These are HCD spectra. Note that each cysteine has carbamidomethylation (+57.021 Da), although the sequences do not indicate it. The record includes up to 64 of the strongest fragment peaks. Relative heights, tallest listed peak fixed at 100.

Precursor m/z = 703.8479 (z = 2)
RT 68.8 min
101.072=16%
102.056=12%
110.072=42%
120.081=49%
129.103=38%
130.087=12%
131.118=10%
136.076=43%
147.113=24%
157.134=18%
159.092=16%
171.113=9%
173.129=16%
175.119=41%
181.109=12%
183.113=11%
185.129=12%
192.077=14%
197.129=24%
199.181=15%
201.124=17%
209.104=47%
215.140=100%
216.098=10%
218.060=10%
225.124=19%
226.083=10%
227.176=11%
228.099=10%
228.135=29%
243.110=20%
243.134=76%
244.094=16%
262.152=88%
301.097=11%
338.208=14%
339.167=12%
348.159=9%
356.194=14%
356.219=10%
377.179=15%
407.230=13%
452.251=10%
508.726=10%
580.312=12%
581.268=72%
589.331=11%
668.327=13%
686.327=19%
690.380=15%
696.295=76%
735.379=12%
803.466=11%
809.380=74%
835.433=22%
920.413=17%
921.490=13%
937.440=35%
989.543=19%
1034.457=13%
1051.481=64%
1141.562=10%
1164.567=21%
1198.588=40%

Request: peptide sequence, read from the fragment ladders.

Precursor m/z = 703.8479, charge = 2+, neutral mass = 1405.681 Da.

y ions in order from the C-terminus, measured from water plus a proton (19.018):
y1 175.119: +156.101 = R
y2 262.152: +87.033 = S
y3 377.179: +115.027 = D
y5 581.268: +204.089 = a mass that would fit F + G
y6 696.295: +115.027 = D
y7 809.380: +113.085 = L/I
y8 937.440: +128.060 = Q
y9 1051.481: +114.041 = N
y10 1164.567: +113.086 = L/I
From the final y ion to the whole peptide (MH+): 242.12 = a mass that would fit E + L/I, or K + N

b ions read from the N-terminal end; the starting point is a proton (1.007):
b2 243.134: +242.127 = a mass that would fit E + L/I, or K + N
b3 356.219: +113.085 = L/I

Partial sequence: <242.127>LNQLD<204.089>DSR. Read L as L or I.

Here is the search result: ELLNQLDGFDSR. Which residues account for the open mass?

Gap 242.127 -> EL (242.127)
Gap 204.089 -> GF (204.090)
Calculated mass 1405.684 Da; observed 1405.681 Da.

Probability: 0.99
Fragment matches: Q immonium (101.072); a1 (102.056); F immonium (120.081); y1 (175.119); LL-CO internal (199.181); a2 (215.140); b2-H2O (225.124); LL internal (227.176); LN internal (228.135); NQ internal (243.110); b2 (243.134); y2 (262.152); b3-H2O (338.208); LNQ internal (356.194); b3 (356.219); y3 (377.179); b4-H2O (452.251); b5-H2O (580.312); y5 (581.268); y6 (696.295); y7 (809.380); y8-NH3 (920.413); y8 (937.440); y9-NH3 (1034.457); y9 (1051.481); y10 (1164.567)